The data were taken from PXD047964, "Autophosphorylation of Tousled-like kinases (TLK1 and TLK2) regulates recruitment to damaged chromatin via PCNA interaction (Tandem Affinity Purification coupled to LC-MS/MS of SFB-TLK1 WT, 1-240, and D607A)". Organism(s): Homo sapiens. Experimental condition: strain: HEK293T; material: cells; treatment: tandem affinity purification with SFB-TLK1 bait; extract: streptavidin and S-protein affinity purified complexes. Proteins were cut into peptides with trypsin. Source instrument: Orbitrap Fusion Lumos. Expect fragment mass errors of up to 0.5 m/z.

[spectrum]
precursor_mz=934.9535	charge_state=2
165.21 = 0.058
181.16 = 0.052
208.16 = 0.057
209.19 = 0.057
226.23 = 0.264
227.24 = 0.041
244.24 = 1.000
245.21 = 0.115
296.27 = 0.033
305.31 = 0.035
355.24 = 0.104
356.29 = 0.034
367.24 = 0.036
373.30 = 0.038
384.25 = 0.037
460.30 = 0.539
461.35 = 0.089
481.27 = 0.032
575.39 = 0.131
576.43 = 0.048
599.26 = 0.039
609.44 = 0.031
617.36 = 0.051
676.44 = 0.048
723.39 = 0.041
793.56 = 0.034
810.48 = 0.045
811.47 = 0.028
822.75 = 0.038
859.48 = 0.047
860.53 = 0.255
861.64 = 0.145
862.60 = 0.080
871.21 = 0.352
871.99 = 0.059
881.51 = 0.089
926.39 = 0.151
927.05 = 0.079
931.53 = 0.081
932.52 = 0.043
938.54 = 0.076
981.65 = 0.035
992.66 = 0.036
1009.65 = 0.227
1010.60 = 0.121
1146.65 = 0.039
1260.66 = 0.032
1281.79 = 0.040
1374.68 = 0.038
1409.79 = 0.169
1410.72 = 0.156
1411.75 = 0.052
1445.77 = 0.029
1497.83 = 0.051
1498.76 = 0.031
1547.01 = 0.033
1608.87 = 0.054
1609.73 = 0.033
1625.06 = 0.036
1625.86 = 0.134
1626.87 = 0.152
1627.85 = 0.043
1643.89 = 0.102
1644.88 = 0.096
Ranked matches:
#1 KPPTANNSQAPSTN[+0.9840]SEPK	0.99
Modifications: deamidation on N14 | Formula: C77H125N23O31 | Calculated mass: 1867.8912 Da | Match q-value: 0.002 | Protein's organism: Homo sapiens | Order not fixed by the main ion series: P3-T4, P11-S12, P17-K18
Ions assigned: 208.16 is b2-18 | 209.19 is b2-17 | 226.23 is b2 | 244.24 is y2 | 305.31 is b3-18 | 355.24 is y3-18 | 373.30 is y3 | 460.30 is y4 | 461.35 is y4 M+1 | 575.39 is y5 | 576.43 is y5 M+1 | 609.44 is b6 | 676.44 is y6 | 793.56 is b8-17 | 810.48 is b8 | 811.47 is b8 M+1 | 860.53 is y8 | 861.64 is y8 M+1 | 871.21 is y17^2+ | 926.39 is p-18^2+ | 931.53 is y9 | 932.52 is y9 M+1 | 938.54 is b9 | 981.65 is a10 | 992.66 is b10-17 | 1009.65 is b10 | 1010.60 is b10 M+1 | 1146.65 is y11 | 1260.66 is y12 | 1374.68 is y13 | 1409.79 is b14 | 1410.72 is b14 M+1 | 1445.77 is y14 | 1608.87 is b16-17 | 1609.73 is b16-17 M+1 | 1625.86 is b16 | 1626.87 is y16-17 | 1627.85 is y16-17 M+1 | 1643.89 is y16 | 1644.88 is y16 M+1